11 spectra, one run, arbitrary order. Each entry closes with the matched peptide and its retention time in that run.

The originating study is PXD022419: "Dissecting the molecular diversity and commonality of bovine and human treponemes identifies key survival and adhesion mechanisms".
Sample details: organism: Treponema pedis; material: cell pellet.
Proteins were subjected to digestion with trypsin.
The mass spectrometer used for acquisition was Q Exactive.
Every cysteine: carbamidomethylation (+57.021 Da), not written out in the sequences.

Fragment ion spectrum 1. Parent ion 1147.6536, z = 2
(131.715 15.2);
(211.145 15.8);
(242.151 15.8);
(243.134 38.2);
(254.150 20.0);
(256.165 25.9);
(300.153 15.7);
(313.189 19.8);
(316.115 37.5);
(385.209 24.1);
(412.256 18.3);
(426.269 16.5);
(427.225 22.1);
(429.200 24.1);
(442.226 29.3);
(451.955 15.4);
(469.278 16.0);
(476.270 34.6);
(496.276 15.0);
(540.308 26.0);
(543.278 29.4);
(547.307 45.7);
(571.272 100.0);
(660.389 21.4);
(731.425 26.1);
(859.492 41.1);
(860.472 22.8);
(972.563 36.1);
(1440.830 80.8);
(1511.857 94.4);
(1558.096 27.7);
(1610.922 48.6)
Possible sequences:
1. AAIEEGIVAGGGLALIQAIASLEK | 99%
Ion assignments:
mz,ion
476.270,y4
547.307,y5
660.389,y6
731.425,y7
859.492,y8
972.563,y9
1440.830,y15
1511.857,y16
1610.922,y17
256.165,b3
385.209,b4
571.272,b6
543.278,a6
242.151,int IQ
243.134,int IE
300.153,int EGI
316.115,int EEG
426.269,int ALIQ
Recorded at 86.4 min

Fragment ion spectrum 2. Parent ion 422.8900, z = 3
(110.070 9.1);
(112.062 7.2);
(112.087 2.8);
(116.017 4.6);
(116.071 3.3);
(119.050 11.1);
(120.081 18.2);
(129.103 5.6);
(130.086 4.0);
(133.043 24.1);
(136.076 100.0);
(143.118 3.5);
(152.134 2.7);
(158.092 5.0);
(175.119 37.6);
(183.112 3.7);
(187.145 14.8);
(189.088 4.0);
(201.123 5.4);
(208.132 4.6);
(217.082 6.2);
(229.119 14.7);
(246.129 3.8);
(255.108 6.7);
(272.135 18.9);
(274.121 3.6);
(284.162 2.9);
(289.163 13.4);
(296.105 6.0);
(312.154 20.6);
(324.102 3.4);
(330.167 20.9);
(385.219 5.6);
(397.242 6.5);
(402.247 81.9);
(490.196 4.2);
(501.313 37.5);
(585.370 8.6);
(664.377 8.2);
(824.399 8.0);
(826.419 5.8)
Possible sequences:
1. LDTICYVLNR | 99%
Ion assignments:
mz,ion
175.119,y1
289.163,y2
402.247,y3
501.313,y4
664.377,y5
229.119,b2
330.167,b3
158.092,y1-NH3
272.135,y2-NH3
385.219,y3-NH3
312.154,b3-H2O
201.123,a2
189.088,int DT-CO
217.082,int DT
246.129,int IC-CO
274.121,int IC
296.105,int CY-CO
324.102,int CY
490.196,int DTIC
112.087,Imm-R-NH3
133.043,Imm-C(cam)
136.076,Imm-Y
Recorded at 48.2 min

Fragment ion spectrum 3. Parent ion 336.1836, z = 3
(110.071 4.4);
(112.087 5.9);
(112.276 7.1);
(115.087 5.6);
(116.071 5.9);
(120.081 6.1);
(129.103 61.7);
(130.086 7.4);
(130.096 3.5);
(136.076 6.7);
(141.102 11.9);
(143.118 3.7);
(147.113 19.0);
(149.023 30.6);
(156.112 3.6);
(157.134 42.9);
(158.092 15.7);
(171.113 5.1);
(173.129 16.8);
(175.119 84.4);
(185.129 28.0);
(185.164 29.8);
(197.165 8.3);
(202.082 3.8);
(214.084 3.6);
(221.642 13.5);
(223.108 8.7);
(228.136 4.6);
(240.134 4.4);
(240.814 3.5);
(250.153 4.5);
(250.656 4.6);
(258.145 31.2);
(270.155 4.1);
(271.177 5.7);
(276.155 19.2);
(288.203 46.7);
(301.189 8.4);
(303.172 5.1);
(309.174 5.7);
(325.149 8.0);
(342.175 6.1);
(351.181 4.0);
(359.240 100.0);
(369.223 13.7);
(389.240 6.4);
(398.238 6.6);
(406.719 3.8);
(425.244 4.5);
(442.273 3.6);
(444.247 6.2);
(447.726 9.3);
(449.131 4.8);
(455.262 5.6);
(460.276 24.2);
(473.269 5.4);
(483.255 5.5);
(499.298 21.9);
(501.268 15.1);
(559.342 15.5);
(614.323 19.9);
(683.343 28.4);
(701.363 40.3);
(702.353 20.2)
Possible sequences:
1. KISDGM[Oxidation]AIR | 99%
Ion assignments:
mz,ion
175.119,y1
288.203,y2
359.240,y3
444.247,b4
501.268,b5
158.092,y1-NH3
271.177,y2-NH3
499.298,y5-CH4SO
614.323,y6-CH4SO
701.363,y7-CH4SO
483.255,b5-H2O
112.087,Imm-R-NH3
Recorded at 23.0 min

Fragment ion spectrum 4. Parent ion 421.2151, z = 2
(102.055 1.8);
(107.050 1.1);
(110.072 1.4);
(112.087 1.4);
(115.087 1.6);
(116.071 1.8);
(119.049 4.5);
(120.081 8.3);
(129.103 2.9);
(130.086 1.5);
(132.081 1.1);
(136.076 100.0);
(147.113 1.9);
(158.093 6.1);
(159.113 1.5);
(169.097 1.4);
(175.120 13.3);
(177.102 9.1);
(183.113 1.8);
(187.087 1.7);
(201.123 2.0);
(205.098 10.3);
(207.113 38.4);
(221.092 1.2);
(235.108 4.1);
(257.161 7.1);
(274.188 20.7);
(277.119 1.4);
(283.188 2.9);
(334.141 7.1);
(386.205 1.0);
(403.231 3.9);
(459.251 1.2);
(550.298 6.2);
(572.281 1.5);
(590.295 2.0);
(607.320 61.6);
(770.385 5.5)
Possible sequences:
1. AYGFEVR | 99%
Ion assignments:
mz,ion
175.120,y1
274.188,y2
403.231,y3
550.298,y4
607.320,y5
770.385,y6
235.108,b2
158.093,y1-NH3
257.161,y2-NH3
386.205,y3-NH3
590.295,y5-NH3
207.113,a2
177.102,int GF-CO
205.098,int GF
221.092,int YG
277.119,int FE
334.141,int GFE
102.055,Imm-E
112.087,Imm-R-NH3
120.081,Imm-F
136.076,Imm-Y
Recorded at 33.9 min

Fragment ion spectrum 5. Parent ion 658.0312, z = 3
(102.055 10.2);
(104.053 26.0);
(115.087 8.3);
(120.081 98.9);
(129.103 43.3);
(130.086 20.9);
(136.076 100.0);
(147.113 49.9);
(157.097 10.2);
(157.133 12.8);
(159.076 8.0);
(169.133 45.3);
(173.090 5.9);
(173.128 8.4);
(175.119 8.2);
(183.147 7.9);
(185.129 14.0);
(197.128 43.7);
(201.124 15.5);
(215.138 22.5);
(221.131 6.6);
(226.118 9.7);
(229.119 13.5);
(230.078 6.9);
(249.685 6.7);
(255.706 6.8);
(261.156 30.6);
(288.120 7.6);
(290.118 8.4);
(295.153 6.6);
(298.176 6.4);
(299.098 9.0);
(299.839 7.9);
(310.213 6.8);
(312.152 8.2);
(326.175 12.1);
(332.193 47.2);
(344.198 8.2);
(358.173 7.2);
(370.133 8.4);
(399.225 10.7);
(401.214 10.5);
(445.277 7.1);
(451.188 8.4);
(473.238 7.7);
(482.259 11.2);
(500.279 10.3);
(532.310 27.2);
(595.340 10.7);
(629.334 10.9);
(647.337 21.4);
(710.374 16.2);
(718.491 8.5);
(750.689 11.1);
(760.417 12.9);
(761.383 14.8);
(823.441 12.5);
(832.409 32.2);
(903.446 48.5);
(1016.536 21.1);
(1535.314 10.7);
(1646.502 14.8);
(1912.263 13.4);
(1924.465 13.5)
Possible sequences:
1. LGVEITFPVIAANDSIANK | 98%
Ion assignments:
mz,ion
147.113,y1
261.156,y2
332.193,y3
445.277,y4
532.310,y5
647.337,y6
761.383,y7
832.409,y8
903.446,y9
1016.536,y10
399.225,b4
760.417,b7
129.103,y1-H2O
130.086,y1-NH3
595.340,b6-H2O
157.097,int GV
157.133,int IA-CO
169.133,int PV-CO
173.128,int SI-CO
185.129,int IA
197.128,int PV
201.124,int SI
215.138,int IT
229.119,int VE
230.078,int ND
310.213,int PVI
344.198,int FPV
102.055,Imm-E
120.081,Imm-F
Recorded at 65.8 min

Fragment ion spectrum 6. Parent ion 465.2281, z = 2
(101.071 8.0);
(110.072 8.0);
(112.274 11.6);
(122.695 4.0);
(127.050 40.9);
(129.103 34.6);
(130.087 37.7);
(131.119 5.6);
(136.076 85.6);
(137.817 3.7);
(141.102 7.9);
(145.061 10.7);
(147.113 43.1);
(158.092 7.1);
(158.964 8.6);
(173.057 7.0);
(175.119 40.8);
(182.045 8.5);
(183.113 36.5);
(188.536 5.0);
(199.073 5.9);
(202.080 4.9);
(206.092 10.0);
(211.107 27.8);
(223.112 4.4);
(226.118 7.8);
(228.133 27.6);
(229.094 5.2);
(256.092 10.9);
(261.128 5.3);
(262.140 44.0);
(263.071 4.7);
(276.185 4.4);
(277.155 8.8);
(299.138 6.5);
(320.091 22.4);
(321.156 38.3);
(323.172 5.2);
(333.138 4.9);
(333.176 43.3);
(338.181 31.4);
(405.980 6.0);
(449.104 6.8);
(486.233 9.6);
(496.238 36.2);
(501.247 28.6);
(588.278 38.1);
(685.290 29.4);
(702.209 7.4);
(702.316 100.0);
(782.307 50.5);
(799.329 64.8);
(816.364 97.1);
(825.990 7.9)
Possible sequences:
1. LNNSYYR | 99%
Ion assignments:
mz,ion
175.119,y1
338.181,y2
501.247,y3
588.278,y4
702.316,y5
816.364,y6
228.133,b2
158.092,y1-NH3
321.156,y2-NH3
685.290,y5-NH3
799.329,y6-NH3
211.107,b2-NH3
202.080,int NS
229.094,int NN
136.076,Imm-Y
Recorded at 22.4 min

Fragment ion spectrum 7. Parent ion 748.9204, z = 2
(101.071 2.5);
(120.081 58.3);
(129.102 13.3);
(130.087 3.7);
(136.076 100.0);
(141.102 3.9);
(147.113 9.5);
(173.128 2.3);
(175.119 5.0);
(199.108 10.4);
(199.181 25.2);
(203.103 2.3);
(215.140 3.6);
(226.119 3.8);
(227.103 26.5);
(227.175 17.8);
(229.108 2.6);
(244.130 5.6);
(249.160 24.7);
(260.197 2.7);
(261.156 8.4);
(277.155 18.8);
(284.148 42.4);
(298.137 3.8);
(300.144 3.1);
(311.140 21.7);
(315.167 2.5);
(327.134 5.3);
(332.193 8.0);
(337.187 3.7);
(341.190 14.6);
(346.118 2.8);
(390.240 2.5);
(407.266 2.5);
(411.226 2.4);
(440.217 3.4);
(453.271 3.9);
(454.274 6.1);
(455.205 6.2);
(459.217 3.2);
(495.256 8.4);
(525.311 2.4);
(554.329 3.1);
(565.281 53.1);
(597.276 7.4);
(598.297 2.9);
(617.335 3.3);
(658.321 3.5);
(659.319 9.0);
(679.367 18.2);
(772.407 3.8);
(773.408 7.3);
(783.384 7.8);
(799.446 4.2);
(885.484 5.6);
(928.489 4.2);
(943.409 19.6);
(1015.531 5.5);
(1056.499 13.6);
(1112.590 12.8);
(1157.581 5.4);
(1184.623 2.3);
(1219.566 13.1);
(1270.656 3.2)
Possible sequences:
1. LILTQEGSTFFIK | 99%
Ion assignments:
mz,ion
147.113,y1
260.197,y2
407.266,y3
554.329,y4
799.446,y7
928.489,y8
1157.581,y10
1270.656,y11
227.175,b2
129.102,y1-H2O
130.087,y1-NH3
390.240,y3-NH3
199.181,a2
101.071,Imm-Q
120.081,Imm-F
Likely also present: IYYICNAFFER, charge 2, m/z 748.36; its peaks: y1 175.119, b2 277.155, b3 440.217, y4 598.297, y6 783.384, y7 943.409, y8 1056.499, y9 1219.566
Recorded at 57.9 min

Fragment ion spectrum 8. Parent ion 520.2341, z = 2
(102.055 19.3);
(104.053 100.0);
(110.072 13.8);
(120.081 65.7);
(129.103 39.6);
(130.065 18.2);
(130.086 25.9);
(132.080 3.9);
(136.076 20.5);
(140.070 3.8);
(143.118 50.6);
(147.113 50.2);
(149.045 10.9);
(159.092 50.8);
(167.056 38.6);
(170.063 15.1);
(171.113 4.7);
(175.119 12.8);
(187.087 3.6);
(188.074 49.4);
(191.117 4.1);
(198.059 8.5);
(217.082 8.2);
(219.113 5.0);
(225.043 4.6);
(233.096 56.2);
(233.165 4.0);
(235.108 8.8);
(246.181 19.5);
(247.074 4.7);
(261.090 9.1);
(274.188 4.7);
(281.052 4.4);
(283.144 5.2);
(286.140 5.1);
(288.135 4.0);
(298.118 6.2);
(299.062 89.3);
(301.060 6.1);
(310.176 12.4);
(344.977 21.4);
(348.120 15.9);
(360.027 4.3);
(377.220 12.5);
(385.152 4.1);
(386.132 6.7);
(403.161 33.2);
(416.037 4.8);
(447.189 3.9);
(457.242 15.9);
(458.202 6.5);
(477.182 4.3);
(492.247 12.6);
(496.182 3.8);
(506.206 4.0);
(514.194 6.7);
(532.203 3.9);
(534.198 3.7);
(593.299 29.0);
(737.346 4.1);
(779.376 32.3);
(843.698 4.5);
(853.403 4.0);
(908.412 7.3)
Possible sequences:
1. MEWTDMVK | 99%
Ion assignments:
mz,ion
147.113,y1
246.181,y2
377.220,y3
492.247,y4
593.299,y5
779.376,y6
908.412,y7
261.090,b2
129.103,y1-H2O
130.086,y1-NH3
233.096,a2
348.120,int TDM
385.152,int WTD-H2O
403.161,int WTD
447.189,int TDMV
532.203,int EWTD
534.198,int WTDM
102.055,Imm-E
104.053,Imm-M
159.092,Imm-W
Recorded at 46.7 min

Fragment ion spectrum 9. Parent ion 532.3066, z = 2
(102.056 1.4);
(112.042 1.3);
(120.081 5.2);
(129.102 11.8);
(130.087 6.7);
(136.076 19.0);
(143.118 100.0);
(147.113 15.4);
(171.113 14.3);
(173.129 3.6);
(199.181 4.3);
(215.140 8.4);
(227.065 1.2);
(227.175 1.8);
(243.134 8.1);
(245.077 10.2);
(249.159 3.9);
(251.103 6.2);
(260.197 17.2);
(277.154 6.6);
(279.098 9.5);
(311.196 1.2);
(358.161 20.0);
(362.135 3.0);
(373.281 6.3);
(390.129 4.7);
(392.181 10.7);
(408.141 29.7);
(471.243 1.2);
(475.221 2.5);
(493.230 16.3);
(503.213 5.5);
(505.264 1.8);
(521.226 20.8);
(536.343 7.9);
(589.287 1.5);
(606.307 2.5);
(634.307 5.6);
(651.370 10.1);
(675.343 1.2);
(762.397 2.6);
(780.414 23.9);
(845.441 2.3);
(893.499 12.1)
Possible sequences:
1. GIIEDYLIK | 99%
Ion assignments:
mz,ion
147.113,y1
260.197,y2
373.281,y3
536.343,y4
651.370,y5
780.414,y6
893.499,y7
171.113,b2
129.102,y1-H2O
130.087,y1-NH3
762.397,y6-H2O
143.118,a2
199.181,int II-CO
215.140,int IE-CO
227.065,int ED-H2O
227.175,int II
243.134,int IE
245.077,int ED
249.159,int YL-CO
251.103,int DY-CO
277.154,int YL
279.098,int DY
358.161,int IED
390.129,int EDY-H2O
392.181,int DYL
408.141,int EDY
471.243,int IIED
505.264,int DYLI
521.226,int IEDY
102.056,Imm-E
136.076,Imm-Y
Recorded at 54.5 min

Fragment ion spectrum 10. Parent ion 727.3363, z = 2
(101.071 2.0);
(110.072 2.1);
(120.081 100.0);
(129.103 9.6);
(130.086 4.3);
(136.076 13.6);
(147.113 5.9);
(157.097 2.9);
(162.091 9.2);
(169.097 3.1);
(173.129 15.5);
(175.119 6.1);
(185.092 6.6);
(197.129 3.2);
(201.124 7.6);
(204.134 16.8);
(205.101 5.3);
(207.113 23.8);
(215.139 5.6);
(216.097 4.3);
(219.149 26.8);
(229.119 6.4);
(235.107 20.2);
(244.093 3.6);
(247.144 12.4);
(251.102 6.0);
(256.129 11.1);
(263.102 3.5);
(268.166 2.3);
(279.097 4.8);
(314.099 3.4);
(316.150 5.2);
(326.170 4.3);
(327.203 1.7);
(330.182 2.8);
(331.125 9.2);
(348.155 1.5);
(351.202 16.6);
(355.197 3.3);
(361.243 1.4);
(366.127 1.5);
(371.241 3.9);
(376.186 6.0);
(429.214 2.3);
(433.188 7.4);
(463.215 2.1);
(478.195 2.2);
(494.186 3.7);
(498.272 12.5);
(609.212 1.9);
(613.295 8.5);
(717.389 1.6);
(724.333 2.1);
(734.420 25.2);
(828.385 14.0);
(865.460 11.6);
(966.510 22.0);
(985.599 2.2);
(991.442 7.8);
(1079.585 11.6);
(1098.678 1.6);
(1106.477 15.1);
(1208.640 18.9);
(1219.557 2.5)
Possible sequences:
1. FSIDYSQDFFGK | 99%
Ion assignments:
mz,ion
147.113,y1
204.134,y2
351.202,y3
498.272,y4
613.295,y5
828.385,y7
991.442,y8
1106.477,y9
1219.557,y10
235.107,b2
463.215,b4
129.103,y1-H2O
130.086,y1-NH3
724.333,y6-NH3
330.182,b3-H2O
207.113,a2
173.129,int SI-CO
201.124,int SI
216.097,int SQ
229.119,int ID
244.093,int QD
251.102,int YS
263.102,int DF
279.097,int DY
316.150,int SID
331.125,int SQD
366.127,int DYS
478.195,int SQDF
494.186,int DYSQ
101.071,Imm-Q
120.081,Imm-F
136.076,Imm-Y
Likely also present: SPAVLAAINGVVTIK, charge 2, m/z 726.94; its peaks: b2 185.092, b3 256.129, b4 355.197, y3 361.243, y10 985.599
Recorded at 59.9 min

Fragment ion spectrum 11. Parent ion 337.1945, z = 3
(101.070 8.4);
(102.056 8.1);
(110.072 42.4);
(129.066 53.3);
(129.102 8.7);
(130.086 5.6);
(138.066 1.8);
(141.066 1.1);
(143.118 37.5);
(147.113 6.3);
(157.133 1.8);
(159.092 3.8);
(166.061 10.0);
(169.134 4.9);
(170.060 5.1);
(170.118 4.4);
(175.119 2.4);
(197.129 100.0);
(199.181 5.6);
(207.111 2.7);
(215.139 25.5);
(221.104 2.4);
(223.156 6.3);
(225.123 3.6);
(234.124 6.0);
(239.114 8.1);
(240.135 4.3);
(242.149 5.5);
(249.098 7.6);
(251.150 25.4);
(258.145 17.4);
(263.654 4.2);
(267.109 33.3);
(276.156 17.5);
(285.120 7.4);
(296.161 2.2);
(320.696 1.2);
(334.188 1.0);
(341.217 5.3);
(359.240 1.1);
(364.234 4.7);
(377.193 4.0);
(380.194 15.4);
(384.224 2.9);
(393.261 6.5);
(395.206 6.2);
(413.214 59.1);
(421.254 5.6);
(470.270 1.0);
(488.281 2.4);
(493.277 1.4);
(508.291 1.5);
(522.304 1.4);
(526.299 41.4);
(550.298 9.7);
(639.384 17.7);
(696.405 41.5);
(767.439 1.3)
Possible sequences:
1. EIAGLIHEK | 99%
Ion assignments:
mz,ion
147.113,y1
276.156,y2
413.214,y3
207.111,y3 2+
526.299,y4
263.654,y4 2+
639.384,y5
696.405,y6
767.439,y7
384.224,y7 2+
129.102,y1-H2O
130.086,y1-NH3
258.145,y2-H2O
395.206,y3-H2O
508.291,y4-H2O
225.123,b2-H2O
296.161,b3-H2O
102.056,a1
215.139,a2
101.070,int AG-CO
129.066,int AG
223.156,int IH-CO
239.114,int HE-CO
242.149,int IAG
249.098,int HE-H2O
251.150,int IH
267.109,int HE
364.234,int LIH
380.194,int IHE
421.254,int GLIH
493.277,int LIHE
110.072,Imm-H
Recorded at 30.5 min